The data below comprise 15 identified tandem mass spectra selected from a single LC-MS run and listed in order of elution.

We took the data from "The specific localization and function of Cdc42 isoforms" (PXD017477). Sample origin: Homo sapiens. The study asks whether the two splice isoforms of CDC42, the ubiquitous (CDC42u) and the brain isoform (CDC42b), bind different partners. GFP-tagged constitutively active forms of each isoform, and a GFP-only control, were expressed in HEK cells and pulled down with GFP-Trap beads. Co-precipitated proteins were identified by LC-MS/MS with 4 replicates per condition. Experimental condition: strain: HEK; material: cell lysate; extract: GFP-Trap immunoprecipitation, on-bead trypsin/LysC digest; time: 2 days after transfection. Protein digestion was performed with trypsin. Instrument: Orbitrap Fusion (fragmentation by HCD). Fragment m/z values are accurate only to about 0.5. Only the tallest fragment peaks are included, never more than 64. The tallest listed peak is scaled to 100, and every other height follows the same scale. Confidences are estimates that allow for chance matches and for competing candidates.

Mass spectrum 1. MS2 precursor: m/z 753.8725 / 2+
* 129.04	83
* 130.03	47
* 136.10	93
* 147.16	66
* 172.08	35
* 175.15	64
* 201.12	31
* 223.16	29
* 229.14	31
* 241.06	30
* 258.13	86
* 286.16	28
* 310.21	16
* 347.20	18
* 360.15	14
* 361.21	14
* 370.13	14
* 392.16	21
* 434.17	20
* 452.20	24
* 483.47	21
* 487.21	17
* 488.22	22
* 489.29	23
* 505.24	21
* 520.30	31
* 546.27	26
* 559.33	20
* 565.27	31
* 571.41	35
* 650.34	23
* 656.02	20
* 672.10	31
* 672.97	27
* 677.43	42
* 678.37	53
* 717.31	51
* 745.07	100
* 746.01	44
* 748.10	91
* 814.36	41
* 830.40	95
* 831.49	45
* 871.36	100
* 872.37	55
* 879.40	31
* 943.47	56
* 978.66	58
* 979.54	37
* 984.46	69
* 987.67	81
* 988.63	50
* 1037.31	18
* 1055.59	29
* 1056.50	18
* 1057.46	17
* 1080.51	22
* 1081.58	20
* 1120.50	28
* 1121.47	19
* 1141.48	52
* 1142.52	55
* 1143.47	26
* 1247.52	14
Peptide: YSNSALGHVNCTIK
P(correct): 0.90
Marked peaks: 129.04 -> y1-H2O; 147.16 -> y1; 223.16 -> a2; 347.20 -> b3-H2O; 361.21 -> y3; 434.17 -> b4-H2O; 452.20 -> b4; 505.24 -> b5-H2O; 677.43 -> y6; 745.07 -> precursor-H2O++; 814.36 -> y7; 830.40 -> b8; 831.49 -> b8 iso1; 871.36 -> y8; 872.37 -> y8 iso1; 984.46 -> y9; 1055.59 -> y10; 1056.50 -> y10 iso1; 1142.52 -> y11; 1143.47 -> y11 iso1; 1247.52 -> b12

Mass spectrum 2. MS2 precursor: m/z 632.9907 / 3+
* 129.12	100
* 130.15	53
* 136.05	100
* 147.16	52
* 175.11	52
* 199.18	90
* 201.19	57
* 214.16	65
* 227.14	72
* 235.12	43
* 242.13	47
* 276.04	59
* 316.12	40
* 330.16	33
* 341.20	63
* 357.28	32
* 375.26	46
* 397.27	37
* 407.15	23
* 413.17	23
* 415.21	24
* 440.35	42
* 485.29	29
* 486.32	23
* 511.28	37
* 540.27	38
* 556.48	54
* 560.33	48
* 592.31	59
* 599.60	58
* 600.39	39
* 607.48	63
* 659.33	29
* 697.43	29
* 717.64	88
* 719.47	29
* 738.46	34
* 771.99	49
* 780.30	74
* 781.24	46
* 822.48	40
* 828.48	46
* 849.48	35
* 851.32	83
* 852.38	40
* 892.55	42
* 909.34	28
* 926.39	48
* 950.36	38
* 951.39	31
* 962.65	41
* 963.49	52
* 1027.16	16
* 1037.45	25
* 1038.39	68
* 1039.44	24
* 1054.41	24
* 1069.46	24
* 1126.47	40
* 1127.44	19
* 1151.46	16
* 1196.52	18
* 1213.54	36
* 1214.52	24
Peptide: QLITDISGSGNNWAVGHK
P(correct): 0.95
Modifications: none | Precursor mass error: +0.7 ppm | Intensity explained: 27% | Backbone bonds with an ion: 10 of 17
Marked peaks: 129.12 -> y1-H2O; 147.16 -> y1; 214.16 -> a2; 242.13 -> b2; 341.20 -> y3; 440.35 -> y4; 511.28 -> y5; 607.48 -> y12++; 697.43 -> y6; 771.99 -> y15++; 828.48 -> b8 or y16++; 1069.46 -> y10; 1126.47 -> y11; 1127.44 -> y11 iso1; 1196.52 -> y12-NH3; 1213.54 -> y12; 1214.52 -> y12 iso1

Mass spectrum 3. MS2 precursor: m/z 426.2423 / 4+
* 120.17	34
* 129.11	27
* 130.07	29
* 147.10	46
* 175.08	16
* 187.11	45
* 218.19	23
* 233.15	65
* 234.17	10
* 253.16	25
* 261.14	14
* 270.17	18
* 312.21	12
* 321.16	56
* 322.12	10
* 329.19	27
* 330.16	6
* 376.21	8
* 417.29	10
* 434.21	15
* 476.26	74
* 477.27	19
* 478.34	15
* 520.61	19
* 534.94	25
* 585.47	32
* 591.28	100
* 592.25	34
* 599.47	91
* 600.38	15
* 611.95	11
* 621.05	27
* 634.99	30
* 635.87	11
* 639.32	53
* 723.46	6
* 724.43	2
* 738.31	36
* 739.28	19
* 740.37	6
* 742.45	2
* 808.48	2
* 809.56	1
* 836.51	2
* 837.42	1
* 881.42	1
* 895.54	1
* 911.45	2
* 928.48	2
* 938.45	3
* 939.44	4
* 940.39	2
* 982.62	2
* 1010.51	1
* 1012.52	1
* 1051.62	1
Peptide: LRFEPVRGLEAICAK
P(correct): 0.90
Marked peaks: 120.17 -> immonium F; 129.11 -> y1-H2O; 130.07 -> y1-NH3; 147.10 -> y1; 218.19 -> y2; 253.16 -> b2-NH3 or y5++; 270.17 -> b2; 321.16 -> y3; 417.29 -> b3; 434.21 -> y4; 534.94 -> b9++; 599.47 -> b10++; 634.99 -> b11++; 742.45 -> b6; 938.45 -> b8-NH3

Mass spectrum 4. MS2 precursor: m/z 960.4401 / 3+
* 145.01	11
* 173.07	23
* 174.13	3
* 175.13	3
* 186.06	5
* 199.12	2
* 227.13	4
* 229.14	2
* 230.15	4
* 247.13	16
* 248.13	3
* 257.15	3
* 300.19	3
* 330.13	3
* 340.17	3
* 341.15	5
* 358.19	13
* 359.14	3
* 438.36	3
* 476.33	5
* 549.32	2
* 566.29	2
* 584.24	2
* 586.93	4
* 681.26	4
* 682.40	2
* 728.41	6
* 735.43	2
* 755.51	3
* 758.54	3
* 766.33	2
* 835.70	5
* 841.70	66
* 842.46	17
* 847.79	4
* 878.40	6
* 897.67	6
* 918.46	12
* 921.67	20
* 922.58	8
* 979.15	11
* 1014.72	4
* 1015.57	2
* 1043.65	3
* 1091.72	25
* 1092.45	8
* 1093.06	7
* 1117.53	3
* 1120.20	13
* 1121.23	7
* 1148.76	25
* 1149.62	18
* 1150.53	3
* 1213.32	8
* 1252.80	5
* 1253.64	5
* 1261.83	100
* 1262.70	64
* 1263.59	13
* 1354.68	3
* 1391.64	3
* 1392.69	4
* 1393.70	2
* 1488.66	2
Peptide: TAGQPEGGPGADFGQSCFPAEAGRDTLSR
P(correct): 0.90
Marked peaks: 145.01 -> a2; 173.07 -> b2; 175.13 -> y1; 230.15 -> b3; 330.13 -> a4; 340.17 -> b4-H2O; 341.15 -> b4-NH3; 358.19 -> b4; 359.14 -> b4 iso1; 476.33 -> y4; 584.24 -> b6; 586.93 -> y11++; 681.26 -> b8-NH3; 682.40 -> b8-NH3 iso1; 755.51 -> y14++; 841.70 -> y25+++; 847.79 -> y16++; 921.67 -> y17++; 979.15 -> y18++; 1014.72 -> y19++; 1091.72 -> y21++; 1120.20 -> y22++; 1148.76 -> y23++; 1213.32 -> y24++; 1261.83 -> y25++

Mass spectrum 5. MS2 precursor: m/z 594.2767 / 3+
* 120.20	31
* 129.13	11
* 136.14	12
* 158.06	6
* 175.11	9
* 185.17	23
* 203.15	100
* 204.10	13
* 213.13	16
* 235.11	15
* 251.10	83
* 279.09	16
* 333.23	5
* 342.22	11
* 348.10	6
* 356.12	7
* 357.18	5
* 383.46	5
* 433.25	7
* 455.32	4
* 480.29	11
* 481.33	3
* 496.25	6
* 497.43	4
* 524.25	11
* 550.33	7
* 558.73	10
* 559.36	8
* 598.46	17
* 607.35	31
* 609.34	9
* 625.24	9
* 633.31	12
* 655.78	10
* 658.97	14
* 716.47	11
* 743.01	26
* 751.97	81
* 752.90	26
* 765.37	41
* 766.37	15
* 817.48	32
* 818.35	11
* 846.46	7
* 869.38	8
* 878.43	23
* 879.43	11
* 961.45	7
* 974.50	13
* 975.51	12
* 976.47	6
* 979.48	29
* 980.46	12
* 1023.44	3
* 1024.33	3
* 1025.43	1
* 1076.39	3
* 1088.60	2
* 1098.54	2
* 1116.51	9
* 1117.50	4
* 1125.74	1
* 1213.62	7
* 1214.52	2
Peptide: FMADCPHTIGVEFGTR
P(correct): 0.90
Marked peaks: 120.20 -> immonium F; 175.11 -> y1; 251.10 -> a2; 279.09 -> b2; 333.23 -> y3; 383.46 -> y7++; 480.29 -> y4; 481.33 -> y4 iso1; 558.73 -> y10++; 598.46 -> y11-H2O++; 607.35 -> y11++; 609.34 -> y5; 658.97 -> y12++; 716.47 -> y13++; 743.01 -> y14-H2O++; 751.97 -> y14++; 765.37 -> y7; 766.37 -> y7 iso1; 817.48 -> y15++; 878.43 -> y8; 879.43 -> y8 iso1; 961.45 -> y9-H2O; 979.48 -> y9; 980.46 -> y9 iso1; 1098.54 -> y10-H2O; 1116.51 -> y10; 1117.50 -> y10 iso1; 1213.62 -> y11; 1214.52 -> y11 iso1

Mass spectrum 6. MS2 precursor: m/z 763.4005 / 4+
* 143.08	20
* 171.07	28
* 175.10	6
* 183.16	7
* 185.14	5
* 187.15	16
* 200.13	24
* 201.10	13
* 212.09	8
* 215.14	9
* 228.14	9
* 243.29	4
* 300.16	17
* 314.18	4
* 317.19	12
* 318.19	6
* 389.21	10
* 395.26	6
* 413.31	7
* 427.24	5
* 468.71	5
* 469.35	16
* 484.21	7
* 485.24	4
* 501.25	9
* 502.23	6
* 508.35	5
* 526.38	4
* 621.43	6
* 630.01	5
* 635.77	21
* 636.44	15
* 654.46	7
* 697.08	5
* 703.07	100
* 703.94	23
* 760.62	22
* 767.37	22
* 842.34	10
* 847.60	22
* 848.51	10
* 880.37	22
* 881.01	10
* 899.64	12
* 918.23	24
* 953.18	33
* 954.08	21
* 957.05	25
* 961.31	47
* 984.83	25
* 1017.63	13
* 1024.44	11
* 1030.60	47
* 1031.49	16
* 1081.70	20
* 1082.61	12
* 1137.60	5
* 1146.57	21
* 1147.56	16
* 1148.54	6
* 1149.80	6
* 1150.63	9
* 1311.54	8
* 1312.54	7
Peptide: VAELLLLHGAEPNCADPATLTRPVHDAAR
P(correct): 0.90
Marked peaks: 143.08 -> a2; 171.07 -> b2; 175.10 -> y1; 228.14 -> y2-H2O; 300.16 -> b3; 317.19 -> y3; 395.26 -> b4-H2O; 413.31 -> b4; 508.35 -> b5-H2O; 526.38 -> b5; 621.43 -> b6-H2O; 635.77 -> y18+++; 654.46 -> y12++; 703.07 -> y13++; 760.62 -> y14++; 767.37 -> y22+++; 847.60 -> y16++; 880.37 -> y25+++; 953.18 -> y18++; 961.31 -> y27+++; 984.83 -> y28+++; 1017.63 -> b10 or y19++; 1081.70 -> y21++; 1146.57 -> b11; 1147.56 -> b11 iso1

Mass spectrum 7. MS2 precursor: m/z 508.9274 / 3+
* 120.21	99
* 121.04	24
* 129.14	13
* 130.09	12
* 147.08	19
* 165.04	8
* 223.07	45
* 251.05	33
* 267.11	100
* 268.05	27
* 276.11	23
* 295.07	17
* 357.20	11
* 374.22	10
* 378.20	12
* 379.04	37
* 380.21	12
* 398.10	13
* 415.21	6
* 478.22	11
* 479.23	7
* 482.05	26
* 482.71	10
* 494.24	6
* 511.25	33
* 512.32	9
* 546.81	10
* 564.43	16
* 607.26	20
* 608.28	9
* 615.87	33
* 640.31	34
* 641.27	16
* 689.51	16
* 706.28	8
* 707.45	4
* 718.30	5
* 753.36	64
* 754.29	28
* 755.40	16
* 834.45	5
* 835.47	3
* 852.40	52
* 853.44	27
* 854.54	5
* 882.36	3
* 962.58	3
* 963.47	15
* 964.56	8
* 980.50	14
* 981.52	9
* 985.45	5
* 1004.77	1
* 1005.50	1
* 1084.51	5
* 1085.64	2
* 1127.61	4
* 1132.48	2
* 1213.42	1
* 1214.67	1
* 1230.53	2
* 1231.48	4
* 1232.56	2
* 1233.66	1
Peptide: FFCFQVLEHQVK
P(correct): 0.90
Marked peaks: 120.21 -> immonium F; 129.14 -> y1-H2O; 147.08 -> y1; 267.11 -> a2; 295.07 -> b2; 357.20 -> y3-NH3; 374.22 -> y3; 398.10 -> b3; 494.24 -> y4-NH3; 511.25 -> y4; 512.32 -> y4 iso1; 564.43 -> y9++; 607.26 -> y10-NH3++ or y10-H2O++; 615.87 -> y10++; 640.31 -> y5; 641.27 -> y5 iso1; 689.51 -> y11++; 753.36 -> y6; 754.29 -> y6 iso1; 834.45 -> y7-H2O; 852.40 -> y7; 853.44 -> y7 iso1; 962.58 -> y8-H2O; 963.47 -> y8-NH3; 964.56 -> y8-NH3 iso1; 980.50 -> y8; 981.52 -> y8 iso1; 1127.61 -> y9; 1230.53 -> y10

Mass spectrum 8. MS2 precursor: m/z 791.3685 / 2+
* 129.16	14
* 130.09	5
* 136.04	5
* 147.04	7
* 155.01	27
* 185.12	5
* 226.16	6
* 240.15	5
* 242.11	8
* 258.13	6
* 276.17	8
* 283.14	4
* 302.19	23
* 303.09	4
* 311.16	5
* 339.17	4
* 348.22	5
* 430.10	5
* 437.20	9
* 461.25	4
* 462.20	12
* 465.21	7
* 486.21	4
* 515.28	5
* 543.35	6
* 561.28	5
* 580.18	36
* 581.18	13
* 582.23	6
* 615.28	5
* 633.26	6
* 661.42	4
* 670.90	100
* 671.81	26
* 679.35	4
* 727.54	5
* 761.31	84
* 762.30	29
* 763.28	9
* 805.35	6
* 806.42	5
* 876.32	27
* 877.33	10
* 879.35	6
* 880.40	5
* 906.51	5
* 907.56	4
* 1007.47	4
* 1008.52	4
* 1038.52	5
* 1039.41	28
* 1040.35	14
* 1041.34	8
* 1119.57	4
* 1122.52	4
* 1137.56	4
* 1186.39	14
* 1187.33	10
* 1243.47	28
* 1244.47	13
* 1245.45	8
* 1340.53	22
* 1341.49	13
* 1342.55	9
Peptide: AGLPGFYDPCVGEEK
P(correct): 0.90
Marked peaks: 129.16 -> b2 or y1-H2O; 136.04 -> immonium Y; 147.04 -> y1; 242.11 -> b3; 258.13 -> y2-H2O; 276.17 -> y2; 311.16 -> a4; 339.17 -> b4; 462.20 -> y4; 515.28 -> a6; 543.35 -> b6; 561.28 -> y5; 670.90 -> y12++; 727.54 -> y13++; 761.31 -> y7; 762.30 -> y7 iso1; 876.32 -> y8; 877.33 -> y8 iso1; 1039.41 -> y9; 1040.35 -> y9 iso1; 1186.39 -> y10; 1187.33 -> y10 iso1; 1243.47 -> y11; 1244.47 -> y11 iso1; 1340.53 -> y12; 1341.49 -> y12 iso1

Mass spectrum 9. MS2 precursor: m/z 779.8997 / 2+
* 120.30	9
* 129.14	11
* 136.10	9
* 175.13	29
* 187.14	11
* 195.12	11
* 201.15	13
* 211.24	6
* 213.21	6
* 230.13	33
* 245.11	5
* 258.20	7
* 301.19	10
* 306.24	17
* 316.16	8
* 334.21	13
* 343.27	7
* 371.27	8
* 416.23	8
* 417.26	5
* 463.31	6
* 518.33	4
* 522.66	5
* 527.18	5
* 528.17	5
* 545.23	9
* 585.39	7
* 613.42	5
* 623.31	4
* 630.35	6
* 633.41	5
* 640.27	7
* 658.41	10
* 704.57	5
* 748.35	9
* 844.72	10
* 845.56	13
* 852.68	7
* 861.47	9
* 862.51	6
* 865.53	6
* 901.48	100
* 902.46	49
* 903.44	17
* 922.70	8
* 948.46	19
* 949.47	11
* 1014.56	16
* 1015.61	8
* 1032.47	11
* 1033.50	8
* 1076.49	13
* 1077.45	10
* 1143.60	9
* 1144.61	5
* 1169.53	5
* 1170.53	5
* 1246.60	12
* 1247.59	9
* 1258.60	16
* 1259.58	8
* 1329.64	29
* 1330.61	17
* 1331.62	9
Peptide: TQADELPACLLSAAR
P(correct): 0.90
Marked peaks: 175.13 -> y1; 213.21 -> b2-NH3; 230.13 -> b2; 301.19 -> b3; 416.23 -> b4; 527.18 -> b5-H2O; 545.23 -> b5; 613.42 -> y6-NH3; 640.27 -> b6-H2O; 658.41 -> b6; 901.48 -> y9; 902.46 -> y9 iso1; 1014.56 -> y10; 1015.61 -> y10 iso1; 1143.60 -> y11; 1144.61 -> y11 iso1; 1258.60 -> y12; 1259.58 -> y12 iso1; 1329.64 -> y13; 1330.61 -> y13 iso1

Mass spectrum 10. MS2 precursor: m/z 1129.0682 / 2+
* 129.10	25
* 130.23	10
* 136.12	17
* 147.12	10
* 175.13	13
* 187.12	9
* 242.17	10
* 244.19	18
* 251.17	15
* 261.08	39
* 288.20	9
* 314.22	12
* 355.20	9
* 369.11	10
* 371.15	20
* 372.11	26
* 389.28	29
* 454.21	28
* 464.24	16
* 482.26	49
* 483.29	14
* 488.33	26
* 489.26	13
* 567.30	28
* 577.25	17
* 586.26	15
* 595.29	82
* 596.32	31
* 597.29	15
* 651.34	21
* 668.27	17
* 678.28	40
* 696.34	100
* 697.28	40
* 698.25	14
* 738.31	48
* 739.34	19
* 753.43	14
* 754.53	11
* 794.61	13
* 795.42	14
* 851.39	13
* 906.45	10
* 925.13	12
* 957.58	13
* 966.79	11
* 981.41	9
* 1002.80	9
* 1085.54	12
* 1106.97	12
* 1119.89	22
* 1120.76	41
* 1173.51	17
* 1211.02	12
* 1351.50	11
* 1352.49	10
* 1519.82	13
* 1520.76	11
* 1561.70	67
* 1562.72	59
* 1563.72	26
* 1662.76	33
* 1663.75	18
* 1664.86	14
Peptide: LSGSHLTPLCYSFISYVQNK
P(correct): 0.90
Marked peaks: 129.10 -> y1-H2O; 136.12 -> immonium Y; 147.12 -> y1; 244.19 -> y2-NH3; 261.08 -> y2; 371.15 -> y3-H2O; 372.11 -> y3-NH3; 389.28 -> y3; 454.21 -> a5; 464.24 -> b5-H2O; 482.26 -> b5; 483.29 -> b5 iso1; 488.33 -> y4; 567.30 -> a6; 577.25 -> b6-H2O; 595.29 -> b6; 596.32 -> b6 iso1; 651.34 -> y5; 668.27 -> a7; 678.28 -> b7-H2O; 696.34 -> b7; 697.28 -> b7 iso1; 738.31 -> y6; 739.34 -> y6 iso1; 851.39 -> y7; 906.45 -> b9; 981.41 -> y8-NH3 or a10; 1085.54 -> y9; 1119.89 -> precursor-H2O++; 1351.50 -> y11; 1352.49 -> y11 iso1; 1519.82 -> b14; 1520.76 -> b14 iso1; 1561.70 -> y13; 1562.72 -> y13 iso1; 1662.76 -> y14; 1663.75 -> y14 iso1

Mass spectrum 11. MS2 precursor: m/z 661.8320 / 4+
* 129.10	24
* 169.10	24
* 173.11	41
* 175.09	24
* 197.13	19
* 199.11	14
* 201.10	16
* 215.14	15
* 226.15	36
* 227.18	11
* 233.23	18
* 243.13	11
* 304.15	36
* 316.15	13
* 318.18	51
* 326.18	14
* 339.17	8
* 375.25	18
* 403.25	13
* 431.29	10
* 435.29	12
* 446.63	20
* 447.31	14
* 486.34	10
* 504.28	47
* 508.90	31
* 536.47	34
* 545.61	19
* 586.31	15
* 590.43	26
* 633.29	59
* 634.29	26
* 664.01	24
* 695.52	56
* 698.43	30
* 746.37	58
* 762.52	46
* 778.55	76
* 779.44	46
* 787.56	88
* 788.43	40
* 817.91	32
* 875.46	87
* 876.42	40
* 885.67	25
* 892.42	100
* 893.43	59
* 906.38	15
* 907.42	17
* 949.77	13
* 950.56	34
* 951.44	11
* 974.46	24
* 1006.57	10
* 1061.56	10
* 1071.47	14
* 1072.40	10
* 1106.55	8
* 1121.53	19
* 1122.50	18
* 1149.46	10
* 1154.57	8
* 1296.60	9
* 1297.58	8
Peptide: RWMEACLKEELPSPVELEESLR
P(correct): 0.90
Marked peaks: 129.10 -> a1; 175.09 -> y1; 326.18 -> b2-NH3; 375.25 -> y3; 486.34 -> y4-H2O; 504.28 -> y4; 536.47 -> y9++; 633.29 -> y5; 634.29 -> y5 iso1; 695.52 -> b11++; 746.37 -> y6; 778.55 -> b13-H2O++; 787.56 -> b13++; 875.46 -> y7; 876.42 -> y7 iso1; 885.67 -> b15++; 949.77 -> b16++; 974.46 -> y8; 1006.57 -> b17++; 1071.47 -> y9; 1072.40 -> y9 iso1

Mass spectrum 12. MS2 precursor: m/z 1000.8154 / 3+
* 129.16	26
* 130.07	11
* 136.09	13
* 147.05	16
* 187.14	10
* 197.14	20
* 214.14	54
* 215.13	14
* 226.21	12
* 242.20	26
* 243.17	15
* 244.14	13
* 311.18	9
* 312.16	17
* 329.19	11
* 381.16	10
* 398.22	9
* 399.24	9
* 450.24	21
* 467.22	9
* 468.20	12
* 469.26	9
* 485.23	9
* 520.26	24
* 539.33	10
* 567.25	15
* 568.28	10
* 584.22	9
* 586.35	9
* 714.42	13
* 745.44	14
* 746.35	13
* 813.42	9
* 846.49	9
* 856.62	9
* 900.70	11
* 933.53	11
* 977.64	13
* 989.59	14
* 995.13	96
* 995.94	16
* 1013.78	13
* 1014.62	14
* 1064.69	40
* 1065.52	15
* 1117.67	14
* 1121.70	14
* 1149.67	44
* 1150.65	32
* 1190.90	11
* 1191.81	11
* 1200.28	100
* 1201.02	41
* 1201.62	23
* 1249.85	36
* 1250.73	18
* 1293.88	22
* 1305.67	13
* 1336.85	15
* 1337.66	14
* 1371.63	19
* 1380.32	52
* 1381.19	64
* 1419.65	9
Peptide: QLSSSVTGLTNIEEENCQRYLDELMK
P(correct): 0.90
Marked peaks: 129.16 -> y1-H2O; 136.09 -> immonium Y; 147.05 -> y1; 214.14 -> a2; 242.20 -> b2; 311.18 -> b3-H2O; 312.16 -> b3-NH3; 329.19 -> b3; 398.22 -> b4-H2O; 399.24 -> b4-NH3; 485.23 -> b5-H2O; 520.26 -> y4; 584.22 -> b6-H2O; 900.70 -> y14++; 995.13 -> precursor-H2O+++; 1064.69 -> y17++; 1149.67 -> y19++; 1200.28 -> y20++; 1201.62 -> b12; 1249.85 -> y21++; 1305.67 -> b23++; 1336.85 -> y23++; 1380.32 -> y24++

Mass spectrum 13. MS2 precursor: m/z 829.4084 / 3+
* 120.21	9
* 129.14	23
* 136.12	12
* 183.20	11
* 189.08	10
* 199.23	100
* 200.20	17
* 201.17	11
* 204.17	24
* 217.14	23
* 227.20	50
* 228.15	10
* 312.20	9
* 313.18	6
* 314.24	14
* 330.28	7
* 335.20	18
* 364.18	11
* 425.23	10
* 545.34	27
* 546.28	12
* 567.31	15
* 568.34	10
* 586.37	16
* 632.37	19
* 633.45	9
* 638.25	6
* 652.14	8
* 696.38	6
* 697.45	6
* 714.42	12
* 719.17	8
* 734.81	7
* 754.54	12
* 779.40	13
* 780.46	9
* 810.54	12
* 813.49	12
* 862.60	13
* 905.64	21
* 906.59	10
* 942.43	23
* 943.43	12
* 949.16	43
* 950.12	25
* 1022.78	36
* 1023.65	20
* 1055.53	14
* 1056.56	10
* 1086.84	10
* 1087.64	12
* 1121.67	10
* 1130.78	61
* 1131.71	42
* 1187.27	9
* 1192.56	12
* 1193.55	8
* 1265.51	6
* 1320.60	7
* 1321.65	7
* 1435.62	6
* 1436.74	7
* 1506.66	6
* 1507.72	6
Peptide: LLSEFSSCLADQHLYFSPLMGK
P(correct): 0.90
Marked peaks: 120.21 -> immonium F; 129.14 -> y1-H2O; 136.12 -> immonium Y; 199.23 -> a2; 204.17 -> y2; 227.20 -> b2; 314.24 -> b3; 335.20 -> y3; 425.23 -> b4-H2O; 545.34 -> y5; 546.28 -> y5 iso1; 632.37 -> y6; 633.45 -> y6 iso1; 779.40 -> y7; 810.54 -> y14++; 905.64 -> y16++; 942.43 -> y8; 943.43 -> y8 iso1; 949.16 -> y17++; 1022.78 -> y18++; 1055.53 -> y9; 1056.56 -> y9 iso1; 1086.84 -> y19++; 1121.67 -> y20-H2O++; 1130.78 -> y20++; 1187.27 -> y21++; 1192.56 -> y10; 1193.55 -> y10 iso1; 1320.60 -> y11; 1321.65 -> y11 iso1; 1435.62 -> y12; 1506.66 -> y13; 1507.72 -> y13 iso1

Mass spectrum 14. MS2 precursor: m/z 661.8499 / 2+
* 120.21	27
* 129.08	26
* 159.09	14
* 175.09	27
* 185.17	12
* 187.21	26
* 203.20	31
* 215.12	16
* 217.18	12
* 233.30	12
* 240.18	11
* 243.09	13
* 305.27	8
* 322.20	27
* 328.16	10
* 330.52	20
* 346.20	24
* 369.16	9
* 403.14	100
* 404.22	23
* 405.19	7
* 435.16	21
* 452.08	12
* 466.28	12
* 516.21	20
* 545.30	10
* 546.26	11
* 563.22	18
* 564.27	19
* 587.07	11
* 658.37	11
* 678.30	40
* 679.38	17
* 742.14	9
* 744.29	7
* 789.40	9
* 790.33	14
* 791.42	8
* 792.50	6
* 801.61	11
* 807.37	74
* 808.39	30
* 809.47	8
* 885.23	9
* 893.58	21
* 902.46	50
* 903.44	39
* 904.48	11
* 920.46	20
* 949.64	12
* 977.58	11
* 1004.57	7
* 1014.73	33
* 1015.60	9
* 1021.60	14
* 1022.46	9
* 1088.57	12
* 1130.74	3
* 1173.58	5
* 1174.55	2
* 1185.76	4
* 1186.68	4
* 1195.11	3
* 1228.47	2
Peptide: [+42.0106]-CSLGLFPPPPPR
P(correct): 0.90
Marked peaks: 175.09 -> y1; 328.16 -> b3-H2O; 346.20 -> b3; 369.16 -> y3; 403.14 -> b4; 466.28 -> y4; 516.21 -> b5; 545.30 -> y5-H2O; 546.26 -> y5-NH3 or y10++; 563.22 -> y5; 789.40 -> y7-H2O; 807.37 -> y7; 808.39 -> y7 iso1; 920.46 -> y8; 977.58 -> y9

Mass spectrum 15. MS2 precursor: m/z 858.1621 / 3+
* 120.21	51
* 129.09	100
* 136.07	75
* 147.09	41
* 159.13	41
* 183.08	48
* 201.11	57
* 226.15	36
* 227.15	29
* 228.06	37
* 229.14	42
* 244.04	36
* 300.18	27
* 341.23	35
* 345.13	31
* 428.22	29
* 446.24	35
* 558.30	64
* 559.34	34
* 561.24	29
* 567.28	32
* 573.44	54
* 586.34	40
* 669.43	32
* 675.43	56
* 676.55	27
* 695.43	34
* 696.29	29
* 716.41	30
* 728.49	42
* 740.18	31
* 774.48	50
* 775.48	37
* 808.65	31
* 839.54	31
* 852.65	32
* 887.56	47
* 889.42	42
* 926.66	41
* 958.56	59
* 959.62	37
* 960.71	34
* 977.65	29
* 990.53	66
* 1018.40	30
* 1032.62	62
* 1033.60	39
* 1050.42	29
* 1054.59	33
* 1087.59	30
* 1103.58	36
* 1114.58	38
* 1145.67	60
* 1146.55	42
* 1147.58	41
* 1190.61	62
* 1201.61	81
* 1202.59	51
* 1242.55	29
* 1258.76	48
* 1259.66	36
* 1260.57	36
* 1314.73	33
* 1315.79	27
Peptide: LREVGYSGLGLLLNEALVNTSLIK
P(correct): 0.99
Modifications: none | Precursor mass error: +0.3 ppm | Intensity explained: 41% | Backbone bonds with an ion: 10 of 23
Marked peaks: 129.09 -> y1-H2O; 136.07 -> immonium Y; 147.09 -> y1; 561.24 -> y5; 573.44 -> b11++; 675.43 -> y6; 676.55 -> y6 iso1; 774.48 -> y7; 887.56 -> y8; 958.56 -> y9; 959.62 -> y9 iso1; 1032.62 -> b10; 1033.60 -> b10 iso1; 1087.59 -> y10 or y21++; 1145.67 -> b11; 1146.55 -> b11 iso1; 1201.61 -> y11; 1202.59 -> y11 iso1; 1258.76 -> b12; 1259.66 -> b12 iso1; 1314.73 -> y12; 1315.79 -> y12 iso1